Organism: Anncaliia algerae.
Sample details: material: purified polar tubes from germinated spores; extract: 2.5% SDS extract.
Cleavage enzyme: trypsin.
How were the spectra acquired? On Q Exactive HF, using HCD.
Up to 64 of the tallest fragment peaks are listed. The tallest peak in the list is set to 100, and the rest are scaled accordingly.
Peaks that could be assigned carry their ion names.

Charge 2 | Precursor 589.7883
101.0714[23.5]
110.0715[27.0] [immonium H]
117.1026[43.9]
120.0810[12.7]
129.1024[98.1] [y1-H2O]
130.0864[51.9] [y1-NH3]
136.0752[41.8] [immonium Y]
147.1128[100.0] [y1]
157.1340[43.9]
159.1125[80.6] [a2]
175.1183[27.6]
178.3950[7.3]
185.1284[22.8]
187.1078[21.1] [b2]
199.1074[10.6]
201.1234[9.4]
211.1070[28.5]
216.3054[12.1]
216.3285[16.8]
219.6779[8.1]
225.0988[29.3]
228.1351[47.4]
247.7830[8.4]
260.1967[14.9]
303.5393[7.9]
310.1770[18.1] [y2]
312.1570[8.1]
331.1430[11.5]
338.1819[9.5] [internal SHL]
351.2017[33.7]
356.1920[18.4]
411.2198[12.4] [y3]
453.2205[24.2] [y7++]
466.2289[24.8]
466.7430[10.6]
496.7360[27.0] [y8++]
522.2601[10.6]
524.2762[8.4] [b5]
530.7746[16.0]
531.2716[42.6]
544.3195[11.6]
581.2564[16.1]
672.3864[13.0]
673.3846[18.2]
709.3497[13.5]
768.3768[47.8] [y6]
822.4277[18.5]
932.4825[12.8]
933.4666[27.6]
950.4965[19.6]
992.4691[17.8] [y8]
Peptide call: SVSHLEDTYK
Estimated confidence: secure, 99%
PTMs: none | Formula: C51H79N13O19 | Calculated monoisotopic mass: 1177.5615 Da | Bond coverage: 7 of 9 | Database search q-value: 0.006 | From protein: Rab-GAP TBC domain-containing protein (H312_00421, A0A059F587) | Species: Anncaliia algerae | Stretches of unproven order: S1-V2, E6-D7